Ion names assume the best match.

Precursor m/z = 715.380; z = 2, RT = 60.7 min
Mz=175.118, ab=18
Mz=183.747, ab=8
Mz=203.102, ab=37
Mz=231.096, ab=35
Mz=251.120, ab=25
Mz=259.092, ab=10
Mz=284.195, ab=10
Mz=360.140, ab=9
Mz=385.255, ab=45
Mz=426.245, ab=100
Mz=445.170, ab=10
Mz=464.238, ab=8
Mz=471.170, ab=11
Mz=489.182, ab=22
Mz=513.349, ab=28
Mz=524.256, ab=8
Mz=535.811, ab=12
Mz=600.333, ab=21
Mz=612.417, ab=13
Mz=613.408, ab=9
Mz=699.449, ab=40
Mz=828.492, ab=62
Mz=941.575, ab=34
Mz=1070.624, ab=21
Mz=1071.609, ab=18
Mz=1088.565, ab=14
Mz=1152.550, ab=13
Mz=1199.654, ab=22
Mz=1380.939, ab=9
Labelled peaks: [(175.12, "y1"), (385.26, "y3"), (513.35, "y4"), (612.42, "y5"), (699.45, "y6"), (828.49, "y7"), (941.58, "y8"), (1070.62, "y9"), (535.81, "y9++"), (1199.65, "y10"), (600.33, "y10++"), (231.10, "b2"), (360.14, "b3"), (489.18, "b4"), (471.17, "b4-H2O"), (203.10, "a2"), (259.09, "internal EE")]
Best match: TEEELESVKPLR (prob. 99%)
Modified residues: none
Formula: C61H104N16O23
Share of listed intensity explained: 65%
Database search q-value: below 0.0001
Protein match: ATPase dynein-related AAA domain-containing protein (aq_2011, O67811)
Protein positions: 367-378
Organism: Aquifex aeolicus

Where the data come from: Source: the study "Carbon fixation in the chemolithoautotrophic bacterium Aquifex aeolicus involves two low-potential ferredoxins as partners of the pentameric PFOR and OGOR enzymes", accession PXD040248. Sample organism: Aquifex aeolicus. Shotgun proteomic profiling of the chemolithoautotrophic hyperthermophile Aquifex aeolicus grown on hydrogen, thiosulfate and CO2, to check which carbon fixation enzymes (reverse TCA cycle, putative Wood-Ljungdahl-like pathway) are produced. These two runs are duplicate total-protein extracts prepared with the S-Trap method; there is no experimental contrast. Recorded for this sample: strain: VF5; material: cells; medium: SME mineral medium with thiosulfate under H2/CO2; time: late exponential phase; extract: total protein extract (5% SDS), S-Trap digestion. The digesting enzyme was trypsin. Spectra from Q Exactive, fragmentation method HCD.